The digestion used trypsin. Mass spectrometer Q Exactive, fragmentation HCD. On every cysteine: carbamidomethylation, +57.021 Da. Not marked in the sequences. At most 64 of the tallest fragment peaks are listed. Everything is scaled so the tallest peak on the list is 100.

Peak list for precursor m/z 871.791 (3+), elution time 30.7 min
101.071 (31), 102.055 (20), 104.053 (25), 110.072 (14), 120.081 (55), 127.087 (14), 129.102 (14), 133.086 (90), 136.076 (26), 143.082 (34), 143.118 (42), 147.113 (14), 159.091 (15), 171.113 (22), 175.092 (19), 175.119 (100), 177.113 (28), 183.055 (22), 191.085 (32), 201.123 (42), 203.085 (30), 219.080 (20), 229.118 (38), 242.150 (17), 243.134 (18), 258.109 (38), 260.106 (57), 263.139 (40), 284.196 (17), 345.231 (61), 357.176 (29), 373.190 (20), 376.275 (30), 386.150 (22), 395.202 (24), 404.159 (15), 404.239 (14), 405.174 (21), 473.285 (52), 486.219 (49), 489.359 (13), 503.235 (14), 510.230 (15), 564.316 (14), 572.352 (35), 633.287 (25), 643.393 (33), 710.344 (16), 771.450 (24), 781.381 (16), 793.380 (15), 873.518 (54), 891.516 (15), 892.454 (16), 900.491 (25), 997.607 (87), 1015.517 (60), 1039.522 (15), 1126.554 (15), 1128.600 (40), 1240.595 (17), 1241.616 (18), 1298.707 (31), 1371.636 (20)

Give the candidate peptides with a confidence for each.
SMGGAVSAAELLEVGILDEQAVQGLR 0.99

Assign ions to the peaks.
175.119 → y1
473.285 → y4
572.352 → y5
643.393 → y6
771.450 → y7
900.491 → y8
1015.517 → y9
1128.600 → y10
1298.707 → y12
219.080 → b2
404.159 → b5
386.150 → b5-H2O
191.085 → a2
284.196 → int GIL
486.219 → int LDEQ
101.071 → imm(Q)
102.055 → imm(E)
104.053 → imm(M)

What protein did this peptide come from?
Epiplakin (EPPK1, P58107), residues 237 to 262.